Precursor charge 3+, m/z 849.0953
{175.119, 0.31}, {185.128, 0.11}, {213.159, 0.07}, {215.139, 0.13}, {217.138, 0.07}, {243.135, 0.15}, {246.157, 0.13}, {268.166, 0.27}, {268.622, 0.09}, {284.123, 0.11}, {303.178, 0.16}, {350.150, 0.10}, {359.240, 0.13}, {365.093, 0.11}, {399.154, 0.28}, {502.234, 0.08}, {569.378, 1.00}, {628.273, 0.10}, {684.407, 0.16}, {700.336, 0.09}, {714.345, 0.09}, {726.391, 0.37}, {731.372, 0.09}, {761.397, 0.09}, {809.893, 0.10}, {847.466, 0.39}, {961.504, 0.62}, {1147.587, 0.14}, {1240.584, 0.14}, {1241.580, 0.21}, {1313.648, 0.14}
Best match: ALNDFGIVVPADDAWNYDPILAR
ID confidence: very likely, 90%
Lower-ranked matches: -
Precursor mass error: -0.3 ppm
Matched intensity: 64%
Bonds covered: 10 of 22
Protein's organism: Paracoccus denitrificans
Precursor neutral mass: 2544.264 Da
Order not shown by the fragments: A1-L2, N3-I7, V8-A14, P19-I20
Ions assigned:
{175.119, 0.31} = y1, {185.128, 0.11} = b2, {213.159, 0.07} = int IV, {215.139, 0.13} = n/a, {217.138, 0.07} = n/a, {243.135, 0.15} = n/a, {246.157, 0.13} = y2, {268.166, 0.27} = int VPA, {268.622, 0.09} = n/a, {284.123, 0.11} = int PAD, {303.178, 0.16} = n/a, {350.150, 0.10} = n/a, {359.240, 0.13} = y3, {365.093, 0.11} = n/a, {399.154, 0.28} = int PADD, {502.234, 0.08} = n/a, {569.378, 1.00} = y5, {628.273, 0.10} = n/a, {684.407, 0.16} = y6, {700.336, 0.09} = n/a, {714.345, 0.09} = b7-NH3, {726.391, 0.37} = n/a, {731.372, 0.09} = b7, {761.397, 0.09} = n/a, {809.893, 0.10} = n/a, {847.466, 0.39} = y7, {961.504, 0.62} = y8, {1147.587, 0.14} = y9, {1240.584, 0.14} = n/a, {1241.580, 0.21} = n/a, {1313.648, 0.14} = n/a

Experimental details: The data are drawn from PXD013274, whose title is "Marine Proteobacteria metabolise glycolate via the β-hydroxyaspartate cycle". Material from Paracoccus denitrificans PD1222 was analysed. Proteolysis: trypsin. Recorded on Q Exactive.